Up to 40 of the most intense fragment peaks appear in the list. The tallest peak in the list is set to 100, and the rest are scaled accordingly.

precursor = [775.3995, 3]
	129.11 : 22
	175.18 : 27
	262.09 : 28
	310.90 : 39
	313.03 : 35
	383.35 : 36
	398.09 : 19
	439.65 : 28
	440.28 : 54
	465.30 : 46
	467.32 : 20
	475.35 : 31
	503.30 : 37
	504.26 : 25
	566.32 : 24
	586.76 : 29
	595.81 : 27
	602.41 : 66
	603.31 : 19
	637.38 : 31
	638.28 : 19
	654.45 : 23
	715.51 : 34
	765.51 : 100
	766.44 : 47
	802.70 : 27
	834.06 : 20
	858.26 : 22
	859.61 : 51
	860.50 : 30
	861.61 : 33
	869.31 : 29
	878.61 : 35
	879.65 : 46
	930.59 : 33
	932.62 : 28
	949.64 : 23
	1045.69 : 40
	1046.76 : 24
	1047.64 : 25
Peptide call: HDIVTAQLADGSADAGSIVQLSR, probability 0.99
Modified residues: none
Molecular formula: C97H162N30O36
Monoisotopic mass: 2323.1768 Da
Intensity explained: 65%
Protein: Peptide chain release factor 1 (prfA, A9W1A4)
Position in protein: 16-38
Taxon: Methylorubrum extorquens
Precursor neutral mass: 2323.177 Da
Residues the ladder does not order: H1-V4, D10-A13, Q20-L21
Assigned peaks:
765.51: b7
602.41: y5
859.61: y8
766.44: b7 isotope
465.30: b4
1045.69: y10
503.30: y4
383.35: b7^2+
878.61: b8
715.51: y6
930.59: y9
475.35: b9^2+
637.38: b6
262.09: y2
932.62: b9-NH3
439.65: b8^2+
802.70: y7
175.18: y1
595.81: b12-H2O^2+
1047.64: b10-NH3
566.32: b5
1046.76: y10 isotope
949.64: b9
603.31: y5 isotope

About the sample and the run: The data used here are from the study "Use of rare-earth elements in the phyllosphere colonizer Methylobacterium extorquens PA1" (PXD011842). Derived from Methylorubrum extorquens PA1. enzyme=trypsin. Spectra from Orbitrap Fusion, fragmentation method HCD. Fragment tolerance: 0.5 m/z.